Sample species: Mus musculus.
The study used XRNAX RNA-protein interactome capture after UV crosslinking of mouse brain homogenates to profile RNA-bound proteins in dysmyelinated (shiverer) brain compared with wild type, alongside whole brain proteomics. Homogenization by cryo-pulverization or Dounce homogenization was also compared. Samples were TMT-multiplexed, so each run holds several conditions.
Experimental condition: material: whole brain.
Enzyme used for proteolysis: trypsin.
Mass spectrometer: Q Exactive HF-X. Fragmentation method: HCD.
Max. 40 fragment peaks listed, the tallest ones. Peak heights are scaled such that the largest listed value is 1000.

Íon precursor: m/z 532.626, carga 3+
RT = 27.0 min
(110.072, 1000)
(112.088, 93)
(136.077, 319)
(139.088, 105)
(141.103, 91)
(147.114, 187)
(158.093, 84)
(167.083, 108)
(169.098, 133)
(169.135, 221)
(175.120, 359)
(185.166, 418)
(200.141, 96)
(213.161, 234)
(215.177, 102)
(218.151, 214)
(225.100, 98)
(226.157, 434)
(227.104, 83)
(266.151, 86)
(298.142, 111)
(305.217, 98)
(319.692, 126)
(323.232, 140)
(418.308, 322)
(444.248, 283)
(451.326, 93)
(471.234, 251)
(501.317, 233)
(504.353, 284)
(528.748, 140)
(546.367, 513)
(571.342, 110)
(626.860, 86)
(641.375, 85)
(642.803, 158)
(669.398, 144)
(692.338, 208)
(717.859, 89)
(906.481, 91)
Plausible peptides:
1. [TMTpro]-IQPVTHSGQHST | toss-up
Annotation: b2 546.367; b9^2 626.860; immonium H 110.072